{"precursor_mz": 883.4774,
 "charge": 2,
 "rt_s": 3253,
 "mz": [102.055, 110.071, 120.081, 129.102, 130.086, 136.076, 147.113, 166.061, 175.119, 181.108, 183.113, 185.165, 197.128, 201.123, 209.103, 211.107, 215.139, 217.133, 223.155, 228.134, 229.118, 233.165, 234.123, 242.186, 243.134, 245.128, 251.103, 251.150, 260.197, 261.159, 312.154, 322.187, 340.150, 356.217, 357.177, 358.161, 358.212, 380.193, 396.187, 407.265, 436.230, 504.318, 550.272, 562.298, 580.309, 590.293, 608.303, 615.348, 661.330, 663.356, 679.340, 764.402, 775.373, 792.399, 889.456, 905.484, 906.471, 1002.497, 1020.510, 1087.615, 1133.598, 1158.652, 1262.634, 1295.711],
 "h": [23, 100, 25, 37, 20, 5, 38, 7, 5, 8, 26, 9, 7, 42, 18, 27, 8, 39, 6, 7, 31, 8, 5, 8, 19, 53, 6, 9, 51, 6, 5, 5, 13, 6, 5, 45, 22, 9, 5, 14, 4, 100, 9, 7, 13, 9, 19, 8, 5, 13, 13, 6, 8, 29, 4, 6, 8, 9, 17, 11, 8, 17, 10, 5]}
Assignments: a1 (102.055), immonium H (110.071), immonium F (120.081), y1-H2O (129.102), y1-NH3 (130.086), y1 (147.113), HA-CO internal (181.108), a2 (201.123), HA internal (209.103), b2-H2O (211.107), EI-CO internal (215.139), PF-CO internal (217.133), IH-CO internal (223.155), LN internal (228.134), b2 (229.118), FL-CO internal (233.165), y2-H2O (242.186), EI internal (243.134), PF internal (245.128), IH internal (251.150), y2 (260.197), FL internal (261.159), IHA internal (322.187), b3-H2O (340.150), NLE internal (357.177), b3 (358.161), PFL internal (358.212), EIH internal (380.193), y3 (407.265), y4 (504.318), a5 (580.309), b5-H2O (590.293), b5 (608.303), y5-H2O (615.348), b6-H2O (661.330), b6 (679.340), b8-H2O (775.373), b9 (906.471), b10-H2O (1002.497), b10 (1020.510), y10 (1087.615), b11 (1133.598), y11 (1158.652), b12 (1262.634), y12 (1295.711)
Peptide call: EVEIHAGGLNLEPFLK
Confidence: 99%
Mods: none
Chemical formula: C81H128N20O24
Theoretical neutral mass: 1764.9410 Da
Share of listed intensity explained: 85%
From protein: Monocyte differentiation antigen CD14 (CD14, P08571)
Residues: 56-71
Organism: Homo sapiens
Stretches of unproven order: E1-V2, G7-L9

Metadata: The sample analysed here came from Homo sapiens. Recorded for this sample: clinical group: histologically normal; time: adult; material: B cells; extract: basic reversed-phase peptide fractionation; method: basic reversed-phase fractionation, LTQ Orbitrap Velos; fraction: 02. For these spectra the fragmentation method was HCD.